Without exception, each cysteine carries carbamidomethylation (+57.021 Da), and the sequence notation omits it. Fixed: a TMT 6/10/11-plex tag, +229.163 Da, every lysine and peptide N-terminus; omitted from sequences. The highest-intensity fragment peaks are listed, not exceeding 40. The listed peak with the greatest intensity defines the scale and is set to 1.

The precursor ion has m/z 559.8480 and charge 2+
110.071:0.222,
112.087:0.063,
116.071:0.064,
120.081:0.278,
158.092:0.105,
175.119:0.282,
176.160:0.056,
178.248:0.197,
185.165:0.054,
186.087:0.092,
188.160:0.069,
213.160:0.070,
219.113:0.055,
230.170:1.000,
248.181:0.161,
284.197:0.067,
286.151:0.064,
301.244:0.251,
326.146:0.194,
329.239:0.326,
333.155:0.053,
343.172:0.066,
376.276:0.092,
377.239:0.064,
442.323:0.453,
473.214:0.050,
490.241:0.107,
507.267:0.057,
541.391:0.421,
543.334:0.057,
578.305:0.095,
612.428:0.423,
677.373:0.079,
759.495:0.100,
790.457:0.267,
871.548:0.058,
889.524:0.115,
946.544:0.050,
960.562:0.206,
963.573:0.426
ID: VLVAFGQR - very high, 99%
Mods: only the fixed ones; Molecular formula: C49[13C]4H88N13[15N]O12; Calculated mass: 1117.6811 Da; Mass error: +0.3 ppm; Bonds covered: 6 of 7; From protein: Trafficking protein particle complex subunit 4 (TRAPPC4, Q9Y296); Organism: Homo sapiens; Neutral mass: 1117.681 Da; Order not shown by the fragments: G6-Q7
What each peak is: {"175.119": "y1 +R", "507.267": "y4 +FGQ", "578.305": "y5 +A", "677.373": "y6 +V", "790.457": "y7 +L", "329.239": "b1 +V", "442.323": "b2 +L", "541.391": "b3 +V", "612.428": "b4 +A", "759.495": "b5 +F", "158.092": "y1-NH3", "286.151": "y2-NH3", "343.172": "y3-NH3", "490.241": "y4-NH3", "301.244": "a1", "185.165": "int LV-CO", "186.087": "int GQ", "213.160": "int LV", "219.113": "int AF", "284.197": "int LVA", "333.155": "int FGQ", "112.087": "R-NH3 immonium", "120.081": "F immonium", "230.170": "cleaved tag"}

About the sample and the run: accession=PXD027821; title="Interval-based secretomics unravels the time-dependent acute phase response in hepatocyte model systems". The specimen is from Homo sapiens. The digest was prepared with trypsin. The peptides were measured on Q Exactive.